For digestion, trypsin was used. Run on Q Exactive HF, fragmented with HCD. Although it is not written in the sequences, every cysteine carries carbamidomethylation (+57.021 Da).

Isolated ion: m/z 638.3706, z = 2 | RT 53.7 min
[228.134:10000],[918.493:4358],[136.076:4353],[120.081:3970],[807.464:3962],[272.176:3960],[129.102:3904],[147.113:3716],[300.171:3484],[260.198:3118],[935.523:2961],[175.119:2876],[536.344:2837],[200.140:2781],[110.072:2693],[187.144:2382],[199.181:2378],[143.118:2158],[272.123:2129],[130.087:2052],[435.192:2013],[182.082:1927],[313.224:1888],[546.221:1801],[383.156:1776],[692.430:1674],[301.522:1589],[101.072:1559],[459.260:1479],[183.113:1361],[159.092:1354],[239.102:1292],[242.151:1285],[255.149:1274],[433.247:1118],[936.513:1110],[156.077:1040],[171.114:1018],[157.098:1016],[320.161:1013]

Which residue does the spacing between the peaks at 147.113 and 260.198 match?
Delta = 113.085; match: leucine or isoleucine (L/I) (residue mass 113.084).

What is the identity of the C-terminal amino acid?
K = lysine.

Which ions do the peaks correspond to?
147.113: y1; 260.198: y2; 536.344: y4; 692.430: y6; 807.464: y7; 935.523: y8; 228.134: b3; 129.102: y1-H2O; 130.087: y1-NH3; 918.493: y8-NH3; 459.260: y8-H2O^2; 200.140: a3; 143.118: internal GL-CO; 157.098: internal GV; 171.114: internal GL; 242.151: internal IQ; 272.123: internal DGV; 320.161: internal GVY; 433.247: internal GVYI; 101.072: immonium Q; 136.076: immonium Y

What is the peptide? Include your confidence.
GGLIQDGVYILK
Reliability: very strong
Runners-up: nothing close

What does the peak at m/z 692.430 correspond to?
The peak at m/z 692.430 is the ion y6, which here means the last 6 residues (GVYILK), charge 1+.

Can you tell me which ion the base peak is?
The ion observed at m/z 228.134 is b3. It represents the first 3 residues (GGL), charge 1+.

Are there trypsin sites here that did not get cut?
No.

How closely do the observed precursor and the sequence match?
The calculated m/z is 638.3690, so the error is +2.5 ppm.